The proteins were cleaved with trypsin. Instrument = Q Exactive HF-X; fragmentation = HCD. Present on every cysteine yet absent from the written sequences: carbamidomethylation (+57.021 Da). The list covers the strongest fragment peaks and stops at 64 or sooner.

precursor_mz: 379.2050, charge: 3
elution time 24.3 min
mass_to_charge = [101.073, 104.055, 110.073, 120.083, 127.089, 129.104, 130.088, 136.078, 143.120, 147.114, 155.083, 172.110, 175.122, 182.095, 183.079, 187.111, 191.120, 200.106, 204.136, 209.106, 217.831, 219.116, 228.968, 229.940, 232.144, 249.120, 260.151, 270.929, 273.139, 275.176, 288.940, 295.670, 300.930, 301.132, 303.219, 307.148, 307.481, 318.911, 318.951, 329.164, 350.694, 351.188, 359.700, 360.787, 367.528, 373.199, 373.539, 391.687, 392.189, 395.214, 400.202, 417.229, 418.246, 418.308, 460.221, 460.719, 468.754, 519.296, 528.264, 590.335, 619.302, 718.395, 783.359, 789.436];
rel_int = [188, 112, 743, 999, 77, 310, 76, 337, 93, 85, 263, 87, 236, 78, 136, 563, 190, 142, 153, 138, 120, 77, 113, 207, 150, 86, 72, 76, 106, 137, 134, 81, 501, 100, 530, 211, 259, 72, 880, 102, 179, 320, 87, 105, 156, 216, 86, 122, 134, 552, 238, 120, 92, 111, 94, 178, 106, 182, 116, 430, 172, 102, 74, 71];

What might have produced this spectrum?
1. QAFAQATDKR [almost certain]

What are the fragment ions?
[(175.122, "y1 +R"), (303.219, "y2 +K"), (418.246, "y3 +D"), (519.296, "y4 +T"), (260.151, "y4++"), (590.335, "y5 +A"), (295.670, "y5++"), (718.395, "y6 +Q"), (359.700, "y6++"), (789.436, "y7 +A"), (395.214, "y7++"), (468.754, "y8++ +F"), (200.106, "b2 +QA"), (350.694, "y6-H2O++"), (351.188, "y6-NH3++"), (182.095, "b2-H2O"), (183.079, "b2-NH3"), (329.164, "b3-H2O"), (400.202, "b4-H2O"), (528.264, "b5-H2O"), (101.073, "a1"), (172.110, "a2"), (373.199, "parent-H2O+++"), (191.120, "internal-AF-CO"), (219.116, "internal-AF"), (120.083, "imm(F)")]

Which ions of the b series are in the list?
b2.

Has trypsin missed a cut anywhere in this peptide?
The missed-cleavage count is 1, with no cut after K9.